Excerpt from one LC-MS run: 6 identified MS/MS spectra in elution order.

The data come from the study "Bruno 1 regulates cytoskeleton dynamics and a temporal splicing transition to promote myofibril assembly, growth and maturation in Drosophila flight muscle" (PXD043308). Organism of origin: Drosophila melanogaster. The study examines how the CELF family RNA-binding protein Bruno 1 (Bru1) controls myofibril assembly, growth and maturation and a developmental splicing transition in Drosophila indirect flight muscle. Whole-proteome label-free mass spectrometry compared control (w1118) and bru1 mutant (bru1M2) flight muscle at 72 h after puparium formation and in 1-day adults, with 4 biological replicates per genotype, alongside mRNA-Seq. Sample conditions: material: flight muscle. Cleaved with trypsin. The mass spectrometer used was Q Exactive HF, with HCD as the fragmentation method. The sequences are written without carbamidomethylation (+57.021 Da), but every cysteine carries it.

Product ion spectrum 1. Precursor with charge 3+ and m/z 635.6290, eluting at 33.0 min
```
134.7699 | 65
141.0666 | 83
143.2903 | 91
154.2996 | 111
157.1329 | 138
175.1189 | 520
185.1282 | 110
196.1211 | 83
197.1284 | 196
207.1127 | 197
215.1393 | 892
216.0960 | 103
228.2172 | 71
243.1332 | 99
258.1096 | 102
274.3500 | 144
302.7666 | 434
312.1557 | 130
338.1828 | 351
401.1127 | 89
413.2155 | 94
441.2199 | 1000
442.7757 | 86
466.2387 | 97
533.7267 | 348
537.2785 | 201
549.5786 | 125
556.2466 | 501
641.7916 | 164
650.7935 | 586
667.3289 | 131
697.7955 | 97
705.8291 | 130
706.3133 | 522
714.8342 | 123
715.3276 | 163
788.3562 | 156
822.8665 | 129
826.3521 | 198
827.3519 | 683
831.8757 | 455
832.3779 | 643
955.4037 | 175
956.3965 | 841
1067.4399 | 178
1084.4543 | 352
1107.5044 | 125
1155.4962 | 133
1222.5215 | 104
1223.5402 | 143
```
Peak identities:
175.1189  y1 +R
441.2199  y3 +HE
556.2466  y4 +N(+0.98)
650.7935  y10(2+)
788.3562  y12(2+) +FQ
831.8757  y13(2+) +S
243.1332  b2 +EL
641.7916  y10-H2O(2+)
706.3133  y11-NH3(2+)
822.8665  y13-H2O(2+)
312.1557  b3-H2O
215.1393  a2
216.0960  int(QS)
832.3779  y13(2+)+i
Peptide: ELSFQSEEDRKN(+0.98)HER (very high, 98%)
PTMs: deamidation on N12
Molecular formula: C78H121N25O31
Mass error: -0.5 ppm
Bonds covered: 6 of 14
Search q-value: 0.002
Measured neutral mass: 1903.865 Da

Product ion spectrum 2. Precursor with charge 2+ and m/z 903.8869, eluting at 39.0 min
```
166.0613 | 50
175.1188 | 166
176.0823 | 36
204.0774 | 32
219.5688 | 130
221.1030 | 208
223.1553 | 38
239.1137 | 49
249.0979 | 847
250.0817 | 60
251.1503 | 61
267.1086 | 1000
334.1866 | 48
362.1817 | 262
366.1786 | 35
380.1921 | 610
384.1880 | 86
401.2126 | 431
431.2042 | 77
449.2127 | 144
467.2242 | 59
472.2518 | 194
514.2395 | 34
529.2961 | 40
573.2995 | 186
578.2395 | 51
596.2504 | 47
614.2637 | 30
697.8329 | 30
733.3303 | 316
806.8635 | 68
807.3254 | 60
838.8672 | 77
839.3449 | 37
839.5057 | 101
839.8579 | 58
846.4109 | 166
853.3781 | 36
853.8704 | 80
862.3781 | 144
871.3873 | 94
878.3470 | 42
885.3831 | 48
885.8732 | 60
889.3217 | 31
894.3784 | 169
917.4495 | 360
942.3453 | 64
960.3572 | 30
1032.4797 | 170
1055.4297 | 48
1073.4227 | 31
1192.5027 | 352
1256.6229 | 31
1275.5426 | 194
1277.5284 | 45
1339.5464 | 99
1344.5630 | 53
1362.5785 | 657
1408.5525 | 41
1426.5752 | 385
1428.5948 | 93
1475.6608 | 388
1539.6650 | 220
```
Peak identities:
175.1188  y1 +R
401.2126  y3 +PE
472.2518  y4 +A
573.2995  y5 +T
733.3303  y6 +C
846.4109  y7 +L
917.4495  y8 +A
1032.4797  y9 +D
1192.5027  y10 +C
1339.5464  y11 +M(+15.99)
1426.5752  y12 +S
1539.6650  y13 +L
838.8672  y14(2+) +H
267.1086  b2 +EH
380.1921  b3 +L
467.2242  b4 +S
614.2637  b5 +M(+15.99)
889.3217  b7 +CD
960.3572  b8 +A
384.1880  y3-NH3
1275.5426  y11-CH4SO
1362.5785  y12-CH4SO
1408.5525  y12-H2O
1475.6608  y13-CH4SO
806.8635  y14-CH4SO(2+)
249.0979  b2-H2O
362.1817  b3-H2O
449.2127  b4-H2O
596.2504  b5-H2O
942.3453  b8-H2O
1055.4297  b9-H2O
807.3254  b14-H2O(2+)
239.1137  a2
871.3873  precursor-CH4SO(2+)
894.3784  precursor-H2O(2+)
223.1553  int(HL-CO)
251.1503  int(HL)
Peptide: EHLSM(+15.99)CDALCTAPER at M+1 (very high, 99%)
PTMs: oxidation on M5
Molecular formula: C71H116N22O27S3
Bonds covered: 13 of 14
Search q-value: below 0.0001
Measured neutral mass: 1805.759 Da (M+1 peak)

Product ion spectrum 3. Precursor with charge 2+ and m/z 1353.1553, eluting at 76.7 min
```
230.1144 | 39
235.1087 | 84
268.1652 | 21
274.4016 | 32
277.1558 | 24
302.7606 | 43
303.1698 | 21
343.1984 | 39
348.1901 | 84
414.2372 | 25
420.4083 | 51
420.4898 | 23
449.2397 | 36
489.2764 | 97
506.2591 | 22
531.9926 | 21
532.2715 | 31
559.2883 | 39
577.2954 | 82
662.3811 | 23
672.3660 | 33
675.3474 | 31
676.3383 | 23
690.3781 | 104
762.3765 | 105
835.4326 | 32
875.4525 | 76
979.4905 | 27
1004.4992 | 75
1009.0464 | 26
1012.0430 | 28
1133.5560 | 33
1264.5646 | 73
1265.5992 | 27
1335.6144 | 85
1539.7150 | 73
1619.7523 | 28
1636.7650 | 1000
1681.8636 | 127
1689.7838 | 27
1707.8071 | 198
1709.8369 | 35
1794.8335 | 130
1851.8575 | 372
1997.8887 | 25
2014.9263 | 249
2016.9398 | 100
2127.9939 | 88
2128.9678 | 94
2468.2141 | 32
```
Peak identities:
489.2764  y4
675.3474  y6 +GE
762.3765  y7 +S
875.4525  y8 +L
1004.4992  y9 +E
1133.5560  y10 +E
1264.5646  y11 +M
1335.6144  y12 +A
1539.7150  y14 +GF
1636.7650  y15 +P
1707.8071  y16 +A
1794.8335  y17 +S
1851.8575  y18 +G
2014.9263  y19 +Y
2127.9939  y20 +L
235.1087  b2 +YA
348.1901  b3 +L
449.2397  b4 +T
577.2954  b5 +Q
690.3781  b6 +L
1619.7523  y15-NH3
1689.7838  y16-H2O
1997.8887  y19-NH3
559.2883  b5-H2O
672.3660  b6-H2O
835.4326  b7-H2O
979.4905  b9-H2O
230.1144  int(TQ)
277.1558  int(LY)
343.1984  int(LTQ)
414.2372  int(ALTQ)
506.2591  int(TQLY)
Peptide: YALTQLYGSAPGFAMEELSGESLNR at M+1 (very high, 99%)
PTMs: none
Molecular formula: C119H182N30O40S
Bonds covered: 18 of 24
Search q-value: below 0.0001
Measured neutral mass: 2704.296 Da (M+1 peak)

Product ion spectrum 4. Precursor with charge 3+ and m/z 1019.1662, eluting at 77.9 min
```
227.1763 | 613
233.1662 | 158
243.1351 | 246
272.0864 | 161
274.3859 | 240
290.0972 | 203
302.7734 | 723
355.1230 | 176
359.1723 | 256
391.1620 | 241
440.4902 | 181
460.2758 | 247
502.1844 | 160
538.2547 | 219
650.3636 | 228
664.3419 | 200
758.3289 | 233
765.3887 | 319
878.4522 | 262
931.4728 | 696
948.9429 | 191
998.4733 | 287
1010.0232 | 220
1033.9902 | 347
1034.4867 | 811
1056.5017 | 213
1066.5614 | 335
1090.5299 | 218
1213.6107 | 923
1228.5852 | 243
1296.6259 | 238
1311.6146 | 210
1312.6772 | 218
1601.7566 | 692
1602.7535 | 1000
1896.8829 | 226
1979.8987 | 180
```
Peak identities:
460.2758  y4
931.4728  y9
1602.7535  y14
1896.8829  y16 +FF
948.9429  y16(2+)
1033.9902  y18(2+) +AV
1090.5299  y19(2+) +L
1228.5852  y21(2+) +EF
227.1763  b2 +LL
998.4733  b16(2+)
391.1620  int(NEF)
1034.4867  y18(2+)+i
Peptide: LLEENEFLAVFFYEHNQPDSTAALEK at M+1 (high, 85%)
PTMs: none
Molecular formula: C140H204N32O45
Bonds covered: 9 of 25
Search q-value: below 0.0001
Measured neutral mass: 3054.477 Da (M+1 peak)

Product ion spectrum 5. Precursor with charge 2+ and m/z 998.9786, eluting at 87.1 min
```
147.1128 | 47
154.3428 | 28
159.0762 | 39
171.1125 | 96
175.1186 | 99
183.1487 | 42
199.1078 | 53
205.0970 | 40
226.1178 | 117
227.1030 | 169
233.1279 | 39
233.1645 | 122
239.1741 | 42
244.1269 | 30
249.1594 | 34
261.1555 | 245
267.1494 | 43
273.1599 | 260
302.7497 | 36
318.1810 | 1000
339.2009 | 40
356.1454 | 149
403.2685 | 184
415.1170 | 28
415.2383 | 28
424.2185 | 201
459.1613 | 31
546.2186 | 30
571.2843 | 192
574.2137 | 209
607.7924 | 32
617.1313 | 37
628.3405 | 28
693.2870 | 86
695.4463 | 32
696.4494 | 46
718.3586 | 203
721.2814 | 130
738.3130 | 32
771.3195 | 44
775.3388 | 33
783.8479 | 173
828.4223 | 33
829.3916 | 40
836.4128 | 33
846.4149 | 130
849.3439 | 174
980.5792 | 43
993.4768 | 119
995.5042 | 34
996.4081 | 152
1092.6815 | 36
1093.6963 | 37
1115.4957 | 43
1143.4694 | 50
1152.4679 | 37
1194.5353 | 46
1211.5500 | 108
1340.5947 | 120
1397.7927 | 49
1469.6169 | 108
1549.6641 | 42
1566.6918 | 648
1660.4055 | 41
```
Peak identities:
147.1128  y1 +K
261.1555  y2 +N
424.2185  y3 +Y
571.2843  y4 +F
718.3586  y5 +F
846.4149  y6 +Q
993.4768  y7 +F
1211.5500  y8 +W(+31.99)
1340.5947  y9 +E
1566.6918  y11 +PE
783.8479  y11(2+)
171.1125  b2 +LG
318.1810  b3 +F
244.1269  y2-NH3
829.3916  y6-NH3
1194.5353  y8-NH3
1549.6641  y11-NH3
775.3388  y11-NH3(2+)
199.1078  int(PE-CO)
205.0970  int(GF)
227.1030  int(PE)
356.1454  int(PEE)
574.2137  int(PEEW(+31.99))
721.2814  int(PEEW(+31.99)F)
849.3439  int(PEEW(+31.99)FQ)
Peptide: LGFLPEEW(+31.99)FQFFYNK (high, 90%)
PTMs: dioxidation on W8
Molecular formula: C100H129N19O25
Mass error: +1.0 ppm
Bonds covered: 12 of 14
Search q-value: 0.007
Measured neutral mass: 1995.943 Da

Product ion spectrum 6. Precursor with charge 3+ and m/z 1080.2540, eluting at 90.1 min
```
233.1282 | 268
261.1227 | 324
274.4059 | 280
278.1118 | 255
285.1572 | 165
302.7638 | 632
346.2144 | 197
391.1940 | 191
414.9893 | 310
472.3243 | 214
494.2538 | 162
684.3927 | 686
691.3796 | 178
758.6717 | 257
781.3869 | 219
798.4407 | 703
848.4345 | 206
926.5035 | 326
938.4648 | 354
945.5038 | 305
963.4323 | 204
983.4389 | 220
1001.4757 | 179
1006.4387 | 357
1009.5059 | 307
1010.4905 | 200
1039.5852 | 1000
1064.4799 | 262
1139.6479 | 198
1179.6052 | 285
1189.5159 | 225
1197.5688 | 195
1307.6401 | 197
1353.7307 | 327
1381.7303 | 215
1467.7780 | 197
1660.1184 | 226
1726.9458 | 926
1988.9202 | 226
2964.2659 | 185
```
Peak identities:
472.3243  y4
684.3927  y6 +PD
798.4407  y7 +N
926.5035  y8 +Q
1039.5852  y9 +L
1353.7307  y12 +NTV
1726.9458  y15 +PYI
285.1572  b3 +GQV
391.1940  int(YIN)
Peptide: GQVLSVTVDEEQIIPYINTVLQNPDLALR at M+1 (high, 90%)
PTMs: none
Molecular formula: C144H237N37O47
Bonds covered: 8 of 28
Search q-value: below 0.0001
Measured neutral mass: 3237.740 Da (M+1 peak)